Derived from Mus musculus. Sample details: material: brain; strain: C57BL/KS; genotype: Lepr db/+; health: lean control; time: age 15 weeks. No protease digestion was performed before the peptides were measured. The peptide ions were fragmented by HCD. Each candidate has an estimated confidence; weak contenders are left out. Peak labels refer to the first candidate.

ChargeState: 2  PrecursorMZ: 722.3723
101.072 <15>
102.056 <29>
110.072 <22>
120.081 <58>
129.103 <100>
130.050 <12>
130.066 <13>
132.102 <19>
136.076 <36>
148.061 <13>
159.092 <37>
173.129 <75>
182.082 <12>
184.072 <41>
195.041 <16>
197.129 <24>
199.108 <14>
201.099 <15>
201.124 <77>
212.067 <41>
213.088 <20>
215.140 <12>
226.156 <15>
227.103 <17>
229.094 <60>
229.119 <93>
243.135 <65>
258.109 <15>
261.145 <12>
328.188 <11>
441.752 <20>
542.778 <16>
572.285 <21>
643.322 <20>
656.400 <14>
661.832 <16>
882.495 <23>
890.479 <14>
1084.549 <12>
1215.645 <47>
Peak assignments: 101.07 Q immonium | 102.06 E immonium | 132.10 y1 | 201.10 a2 | 212.07 b2-NH3 | 229.09 b2 | 243.14 y2-H2O | 261.15 y2 | 890.48 y7 | 1215.65 y10
Likeliest peptide: NNPDIMRQTLEI
Assignment confidence: moderate, 75%
Other contenders: NNPDIMRQTLEL (very weak, 15%)